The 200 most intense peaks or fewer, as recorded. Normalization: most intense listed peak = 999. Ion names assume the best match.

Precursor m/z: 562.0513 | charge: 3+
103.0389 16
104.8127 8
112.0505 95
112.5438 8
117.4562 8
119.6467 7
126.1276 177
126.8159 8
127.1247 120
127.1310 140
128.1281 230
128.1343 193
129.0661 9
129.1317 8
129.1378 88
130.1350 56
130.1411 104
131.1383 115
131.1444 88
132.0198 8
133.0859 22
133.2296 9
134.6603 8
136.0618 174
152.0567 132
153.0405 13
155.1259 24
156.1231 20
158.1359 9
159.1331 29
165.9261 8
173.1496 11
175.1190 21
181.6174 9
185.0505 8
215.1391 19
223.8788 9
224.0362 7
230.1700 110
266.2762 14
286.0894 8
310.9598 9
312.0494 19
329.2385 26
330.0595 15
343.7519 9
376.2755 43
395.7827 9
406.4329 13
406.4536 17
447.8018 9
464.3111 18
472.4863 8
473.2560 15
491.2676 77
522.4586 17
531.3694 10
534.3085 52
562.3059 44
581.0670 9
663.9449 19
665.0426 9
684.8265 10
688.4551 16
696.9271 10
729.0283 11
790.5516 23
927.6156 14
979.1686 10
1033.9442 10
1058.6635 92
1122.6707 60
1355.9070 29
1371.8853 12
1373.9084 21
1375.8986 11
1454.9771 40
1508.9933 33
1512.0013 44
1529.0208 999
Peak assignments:
ion	m/z
reporter	126.1276
reporter	127.1247
reporter	127.1310
reporter	128.1281
reporter	128.1343
reporter	129.1317
reporter	129.1378
reporter	130.1350
reporter	130.1411
reporter	131.1383
reporter	131.1444
whole tag	230.1700
b1	329.2385
b2^2	343.7519
y1	376.2755
y3^2	395.7827
b4^2	447.8018
y4^2	464.3111
y3	790.5516
y4	927.6156
y6	1355.9070
Best match: (+229.16)-VK(+229.16)AHGK(+229.16)K(+229.16) (confidence 0.90)
Chemical formula: C66[13C]16H142N16[15N]4O16; Matched intensity: 40%; Bonds covered: 5 of 6; Residues the ladder does not order: G5-K6

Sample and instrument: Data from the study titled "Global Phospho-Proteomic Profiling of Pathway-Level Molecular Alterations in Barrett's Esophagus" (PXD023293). Sample organism: Homo sapiens. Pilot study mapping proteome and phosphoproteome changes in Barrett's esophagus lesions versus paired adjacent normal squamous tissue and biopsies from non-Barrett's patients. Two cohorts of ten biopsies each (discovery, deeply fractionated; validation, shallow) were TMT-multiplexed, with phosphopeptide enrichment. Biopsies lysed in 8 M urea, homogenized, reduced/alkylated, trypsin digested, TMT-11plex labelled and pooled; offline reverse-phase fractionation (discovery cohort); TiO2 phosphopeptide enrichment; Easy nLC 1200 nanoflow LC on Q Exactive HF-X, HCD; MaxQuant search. The sample: material: esophageal biopsy; multiplexed: Barrett's esophagus, paired adjacent normal and non-Barrett's control biopsies. Digested with trypsin. The measurements were made on Q Exactive HF-X. Where isotope peaks gave a fragment's charge, it was converted to its singly charged m/z.